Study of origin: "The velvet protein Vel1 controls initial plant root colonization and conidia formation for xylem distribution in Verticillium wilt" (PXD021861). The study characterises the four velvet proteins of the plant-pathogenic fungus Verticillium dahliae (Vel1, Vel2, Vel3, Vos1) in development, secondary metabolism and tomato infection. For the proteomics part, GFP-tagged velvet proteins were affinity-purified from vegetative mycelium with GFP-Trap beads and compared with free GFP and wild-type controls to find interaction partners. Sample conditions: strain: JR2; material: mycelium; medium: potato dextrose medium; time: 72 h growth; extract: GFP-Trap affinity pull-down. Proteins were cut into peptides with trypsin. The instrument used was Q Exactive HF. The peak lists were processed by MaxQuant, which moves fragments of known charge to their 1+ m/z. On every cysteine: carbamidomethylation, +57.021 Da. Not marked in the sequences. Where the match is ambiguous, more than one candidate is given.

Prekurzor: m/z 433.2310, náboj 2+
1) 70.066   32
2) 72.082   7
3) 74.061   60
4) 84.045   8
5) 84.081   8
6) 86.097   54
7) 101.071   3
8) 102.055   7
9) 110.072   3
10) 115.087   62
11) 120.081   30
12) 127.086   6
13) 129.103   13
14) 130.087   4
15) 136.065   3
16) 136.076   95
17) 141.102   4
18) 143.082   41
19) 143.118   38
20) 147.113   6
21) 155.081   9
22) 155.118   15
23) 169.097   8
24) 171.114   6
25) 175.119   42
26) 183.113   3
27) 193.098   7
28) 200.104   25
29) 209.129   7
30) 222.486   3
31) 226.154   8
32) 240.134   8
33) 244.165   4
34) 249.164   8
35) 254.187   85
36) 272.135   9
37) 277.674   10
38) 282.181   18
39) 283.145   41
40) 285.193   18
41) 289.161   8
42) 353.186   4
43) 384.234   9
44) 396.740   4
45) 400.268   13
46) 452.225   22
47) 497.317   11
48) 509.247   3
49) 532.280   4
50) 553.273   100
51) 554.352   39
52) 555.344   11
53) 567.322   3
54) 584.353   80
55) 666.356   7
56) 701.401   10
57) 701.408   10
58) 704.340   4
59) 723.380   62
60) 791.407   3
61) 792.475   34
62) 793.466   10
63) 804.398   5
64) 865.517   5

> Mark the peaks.
y4 = 553.273, immonium Y = 136.076, a2 = 115.087, y6 = 723.380, immonium T = 74.061, immonium L/I = 86.097, y1 = 175.119, b2 = 143.082, int. GI-CO = 143.118, b3 = 200.104, y3 = 452.225, y2-NH3 = 272.135, y2 = 289.161, y5 = 666.356, int. GI = 171.114, y6-H2O++ = 353.186

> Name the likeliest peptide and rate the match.
AAGITYNR
Confidence: 99%
Other possibilities: none found